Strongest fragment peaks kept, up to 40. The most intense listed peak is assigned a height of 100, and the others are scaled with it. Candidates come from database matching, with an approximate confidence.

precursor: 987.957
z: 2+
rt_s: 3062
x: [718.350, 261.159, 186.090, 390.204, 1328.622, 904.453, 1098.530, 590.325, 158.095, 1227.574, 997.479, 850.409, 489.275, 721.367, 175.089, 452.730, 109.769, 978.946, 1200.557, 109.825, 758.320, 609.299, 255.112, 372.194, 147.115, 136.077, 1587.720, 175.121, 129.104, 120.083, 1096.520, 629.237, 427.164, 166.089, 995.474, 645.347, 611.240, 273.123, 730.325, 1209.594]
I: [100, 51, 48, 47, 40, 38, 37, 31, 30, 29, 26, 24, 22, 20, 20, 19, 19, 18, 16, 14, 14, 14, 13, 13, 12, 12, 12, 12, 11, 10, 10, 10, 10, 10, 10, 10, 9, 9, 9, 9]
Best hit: GGYFDFAPTDLGENC[Carbamidomethyl]RR, probability 90%
Modifications: carbamidomethylation on C15
Chemical formula: C85H123N25O28S
Share of listed intensity explained: 31%
Backbone bonds with an ion: 4 of 16
Measured neutral mass: 1973.899 Da
Residues whose order the peaks leave open: G1-D5, F6-A7, P8-D10, L11-R16
Identified fragments:
- 718.35: y12++
- 904.45: y7
- 158.10: y1-NH3
- 978.95: precursor-H2O++
- 1200.56: y10-NH3
- 758.32: b7
- 609.30: y10++
- 136.08: Y immonium
- 175.12: y1
- 120.08: F immonium
- 730.33: a7

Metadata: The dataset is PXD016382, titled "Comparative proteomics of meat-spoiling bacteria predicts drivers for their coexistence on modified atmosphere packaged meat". Recorded for this sample: material: bacterial cells; medium: meat simulation medium; time: exponential growth phase. The digestion used trypsin. Mass spectrometer Q Exactive HF-X, fragmentation HCD.